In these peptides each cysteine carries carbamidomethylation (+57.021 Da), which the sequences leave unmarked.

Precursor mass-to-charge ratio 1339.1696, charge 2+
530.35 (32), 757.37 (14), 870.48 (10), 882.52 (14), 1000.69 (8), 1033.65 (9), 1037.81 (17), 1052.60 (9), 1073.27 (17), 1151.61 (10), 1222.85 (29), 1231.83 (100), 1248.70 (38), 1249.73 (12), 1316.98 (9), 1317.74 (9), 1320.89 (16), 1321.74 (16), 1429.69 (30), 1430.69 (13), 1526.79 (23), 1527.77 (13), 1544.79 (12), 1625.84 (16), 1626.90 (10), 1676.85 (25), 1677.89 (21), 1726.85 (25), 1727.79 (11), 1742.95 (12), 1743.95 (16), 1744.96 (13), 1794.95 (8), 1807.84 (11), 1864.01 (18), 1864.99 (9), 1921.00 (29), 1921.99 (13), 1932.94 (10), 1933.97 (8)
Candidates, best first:
- TNPGYAPLHTVYDNTYINLPQASK (secure)
Modified residues: none | Formula: C121H181N31O38 | Calculated monoisotopic mass: 2676.3184 Da | Precursor mass error: +2.3 ppm | Matched intensity: 72% | Cleavages seen: 12 of 23 | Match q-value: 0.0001 | Protein match: VWFA domain-containing protein (CHLRE_09g401900v5, A0A2K3DCR6) | Measured neutral mass: 2676.325 Da | Residues whose order the peaks leave open: T1-N2, P3-Y5, P7-L8, Y12-D13, N14-T15, N18-L19, P20-K24
Fragment annotation: 530.35 is y5, 757.37 is y7, 870.48 is y8, 1033.65 is y9, 1248.70 is y11, 1526.79 is y13, 1625.84 is y14, 1726.85 is y15, 1864.01 is y16, 1037.81 is y18(2+), 1073.27 is y19(2+), 1231.83 is y22(2+), 1052.60 is b10, 1151.61 is b11, 1429.69 is b13, 1807.84 is b16, 1921.00 is b17, 1222.85 is b22(2+) or y22-H2O(2+), 1249.73 is y11 iso1, 1430.69 is b13 iso1, 1527.77 is y13 iso1, 1626.90 is y14 iso1, 1727.79 is y15 iso1, 1864.99 is y16 iso1, 1921.99 is b17 iso1

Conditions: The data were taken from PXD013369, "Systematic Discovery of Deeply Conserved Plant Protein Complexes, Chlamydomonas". Species of origin: Chlamydomonas reinhardtii. Recorded for this sample: run type: fraction series; material: whole cells; fraction: 50. For digestion, trypsin was used. The fragments were produced by CID. The fragment scans are low resolution (about ±0.5 m/z).